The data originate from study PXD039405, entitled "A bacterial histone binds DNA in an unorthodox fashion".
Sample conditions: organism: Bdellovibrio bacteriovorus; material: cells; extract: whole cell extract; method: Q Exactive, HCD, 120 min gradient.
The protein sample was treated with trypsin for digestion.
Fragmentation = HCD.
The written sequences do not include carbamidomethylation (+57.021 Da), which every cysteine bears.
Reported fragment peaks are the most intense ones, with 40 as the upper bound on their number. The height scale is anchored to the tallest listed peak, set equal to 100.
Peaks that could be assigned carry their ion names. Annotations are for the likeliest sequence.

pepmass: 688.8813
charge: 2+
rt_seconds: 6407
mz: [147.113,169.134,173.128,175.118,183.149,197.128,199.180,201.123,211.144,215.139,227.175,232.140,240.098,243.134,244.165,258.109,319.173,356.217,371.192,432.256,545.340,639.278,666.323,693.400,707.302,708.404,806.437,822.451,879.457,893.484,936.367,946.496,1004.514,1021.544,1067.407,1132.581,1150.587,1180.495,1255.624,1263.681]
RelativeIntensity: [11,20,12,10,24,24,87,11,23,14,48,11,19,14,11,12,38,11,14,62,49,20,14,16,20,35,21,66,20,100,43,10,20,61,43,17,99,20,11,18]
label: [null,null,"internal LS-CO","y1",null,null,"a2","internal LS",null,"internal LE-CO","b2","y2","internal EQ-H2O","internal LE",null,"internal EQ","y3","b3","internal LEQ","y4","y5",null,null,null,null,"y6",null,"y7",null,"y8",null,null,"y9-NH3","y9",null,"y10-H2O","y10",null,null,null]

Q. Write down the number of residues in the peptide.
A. 12 residues in total.

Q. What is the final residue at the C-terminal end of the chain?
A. Arginine (R).

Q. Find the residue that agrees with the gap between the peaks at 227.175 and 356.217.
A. For a gap of 129.042, the match is glutamate (E), with residue mass 129.043.

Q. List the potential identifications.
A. ILEQANYILSGR
Confidence: 99%

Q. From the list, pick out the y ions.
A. y1, y2, y3, y4, y5, y6, y7, y8, y9 and y10.